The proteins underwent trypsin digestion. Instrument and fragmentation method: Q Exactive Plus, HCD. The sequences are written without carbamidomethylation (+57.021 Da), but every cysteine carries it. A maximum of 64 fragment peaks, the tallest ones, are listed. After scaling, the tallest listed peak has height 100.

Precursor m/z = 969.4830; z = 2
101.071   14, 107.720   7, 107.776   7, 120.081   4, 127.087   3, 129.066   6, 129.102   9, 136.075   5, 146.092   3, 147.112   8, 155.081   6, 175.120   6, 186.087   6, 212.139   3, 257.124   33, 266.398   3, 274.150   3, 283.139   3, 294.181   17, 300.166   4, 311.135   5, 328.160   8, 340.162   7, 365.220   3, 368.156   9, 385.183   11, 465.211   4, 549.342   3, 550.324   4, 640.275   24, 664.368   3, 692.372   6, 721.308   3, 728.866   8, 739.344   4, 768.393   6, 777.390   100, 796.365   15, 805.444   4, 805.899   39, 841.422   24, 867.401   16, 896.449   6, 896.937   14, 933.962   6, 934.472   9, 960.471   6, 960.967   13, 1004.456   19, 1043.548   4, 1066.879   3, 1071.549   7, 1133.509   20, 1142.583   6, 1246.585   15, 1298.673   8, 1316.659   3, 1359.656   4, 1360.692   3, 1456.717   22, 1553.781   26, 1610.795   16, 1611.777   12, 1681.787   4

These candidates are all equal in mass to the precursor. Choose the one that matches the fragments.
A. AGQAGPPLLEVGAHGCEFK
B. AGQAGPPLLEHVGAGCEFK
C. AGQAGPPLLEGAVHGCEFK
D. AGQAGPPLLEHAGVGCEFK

D: AGQAGPPLLEHAGVGCEFK. Count of matched b and y ions: 22 for A, 24 for B, 22 for C and 26 for D.

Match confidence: 99%
Peak identities: 147.112 y1, 294.181 y2, 640.275 y5, 739.344 y6, 796.365 y7, 867.401 y8, 1004.456 y9, 1133.509 y10, 1246.585 y11, 1359.656 y12, 1456.717 y13, 728.866 y13²⁺, 1553.781 y14, 777.390 y14²⁺, 1610.795 y15, 805.899 y15²⁺, 841.422 y16²⁺, 933.962 y18²⁺, 129.066 b2, 257.124 b3, 328.160 b4, 385.183 b5, 692.372 b8, 1071.549 b11, 1142.583 b12, 1298.673 b14, 129.102 y1-H2O, 768.393 y14-H2O²⁺, 896.449 y17-H2O²⁺, 896.937 y17-NH3²⁺, 311.135 b4-NH3, 368.156 b5-NH3, 465.211 b6-NH3, 101.071 a2, 300.166 a4, 960.471 prec-H2O²⁺, 960.967 prec-NH3²⁺, 127.087 int(GP-CO), 155.081 int(GP), 186.087 int(GQ), 365.220 int(GPPL), 550.324 int(PPLLE), 120.081 imm. F, 934.472 y18²⁺ iso1